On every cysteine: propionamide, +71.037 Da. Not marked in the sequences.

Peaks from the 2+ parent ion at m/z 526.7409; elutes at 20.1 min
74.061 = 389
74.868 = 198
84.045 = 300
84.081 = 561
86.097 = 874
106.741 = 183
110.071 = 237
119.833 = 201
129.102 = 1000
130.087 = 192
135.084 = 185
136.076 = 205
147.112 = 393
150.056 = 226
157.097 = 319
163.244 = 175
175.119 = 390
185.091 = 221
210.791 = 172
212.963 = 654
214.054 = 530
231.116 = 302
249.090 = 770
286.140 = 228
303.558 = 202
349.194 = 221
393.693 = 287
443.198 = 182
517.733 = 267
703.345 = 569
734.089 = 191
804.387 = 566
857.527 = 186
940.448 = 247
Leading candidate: TM[Oxidation]TPEQMAK 99%
Calculated mass: 1051.4678 Da
Precursor mass error: -0.5 ppm
Explained intensity: 50%
Backbone bonds with an ion: 4 of 8
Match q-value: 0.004
From protein: Unconventional myosin-VI (MYO6, E1BPK6)
Residues: 1053-1061
Species: Bos taurus
Observed mass: 1051.467 Da
Residues whose order the peaks leave open: T1-M2, P4-Q6, M7-A8
Matched peaks: a1 at 74.061, Imm-E-H2O at 84.045, Imm-K-NH3 at 84.081, y1-H2O at 129.102, y1-NH3 at 130.087, y1 at 147.112, b2-CH4SO at 185.091, b2 at 249.090, b3-CH4SO at 286.140, y3 at 349.194, y7-H2O++ at 393.693, prec-H2O++ at 517.733, y6 at 703.345, y7 at 804.387

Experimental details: Derived from Bos taurus. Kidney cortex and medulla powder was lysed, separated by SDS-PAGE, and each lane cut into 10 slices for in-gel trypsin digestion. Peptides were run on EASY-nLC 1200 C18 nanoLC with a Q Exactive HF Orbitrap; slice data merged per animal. Recorded for this sample: strain: German Holstein; material: kidney cortex and medulla; medium: total mixed ration, 15% crude protein. The protease here was trypsin. Spectra from Q Exactive HF.